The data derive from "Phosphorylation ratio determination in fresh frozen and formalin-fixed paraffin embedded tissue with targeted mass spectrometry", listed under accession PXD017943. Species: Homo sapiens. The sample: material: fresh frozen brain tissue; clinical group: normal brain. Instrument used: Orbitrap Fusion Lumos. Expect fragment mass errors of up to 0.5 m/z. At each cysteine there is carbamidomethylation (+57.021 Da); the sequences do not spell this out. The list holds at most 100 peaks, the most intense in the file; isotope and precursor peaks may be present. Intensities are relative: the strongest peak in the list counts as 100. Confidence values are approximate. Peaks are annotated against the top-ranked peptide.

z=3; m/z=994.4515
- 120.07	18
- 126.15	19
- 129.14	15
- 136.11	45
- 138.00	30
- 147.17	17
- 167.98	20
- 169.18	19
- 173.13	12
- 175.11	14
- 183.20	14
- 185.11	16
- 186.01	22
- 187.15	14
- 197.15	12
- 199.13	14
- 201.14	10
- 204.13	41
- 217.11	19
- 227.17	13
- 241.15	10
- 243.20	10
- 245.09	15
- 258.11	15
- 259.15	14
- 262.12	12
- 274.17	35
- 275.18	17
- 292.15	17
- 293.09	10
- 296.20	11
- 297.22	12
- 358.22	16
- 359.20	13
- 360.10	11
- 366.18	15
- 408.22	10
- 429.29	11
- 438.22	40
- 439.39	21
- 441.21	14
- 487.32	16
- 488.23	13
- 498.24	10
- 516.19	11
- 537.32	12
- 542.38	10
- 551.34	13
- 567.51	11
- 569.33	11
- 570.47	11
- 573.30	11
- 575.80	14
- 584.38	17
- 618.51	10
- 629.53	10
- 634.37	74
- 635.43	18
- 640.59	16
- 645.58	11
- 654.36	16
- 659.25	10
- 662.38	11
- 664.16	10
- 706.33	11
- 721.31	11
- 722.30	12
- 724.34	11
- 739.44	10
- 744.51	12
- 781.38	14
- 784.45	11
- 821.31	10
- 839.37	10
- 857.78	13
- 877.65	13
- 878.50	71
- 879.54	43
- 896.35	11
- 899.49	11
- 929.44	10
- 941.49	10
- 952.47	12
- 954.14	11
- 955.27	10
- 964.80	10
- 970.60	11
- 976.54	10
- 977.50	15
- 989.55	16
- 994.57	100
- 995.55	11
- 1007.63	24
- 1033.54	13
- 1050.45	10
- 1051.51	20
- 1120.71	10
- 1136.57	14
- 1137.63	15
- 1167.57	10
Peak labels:
mz,ion
147.17,y1
275.18,y2
138.00,y2++
438.22,y3
537.32,y4
634.37,y5
781.38,y6
878.50,y7
1007.63,y8
1136.57,y9
175.11,b2
262.12,b3
1167.57,b12
784.45,b16++
129.14,y1-H2O
989.55,y8-H2O
1050.45,b11-H2O
120.07,imm F
136.11,imm Y
635.43,y5 isotope
879.54,y7 isotope
Best hit: SSSS[Phospho]PGGSLDLVSALEDYEEPFPVYQK (moderate, 70%); or SSSSPGGS[Phospho]LDLVSALEDYEEPFPVYQK (very weak, 15%); or SSS[Phospho]SPGGSLDLVSALEDYEEPFPVYQK (very weak, 5%)
The peaks do not settle the modification site.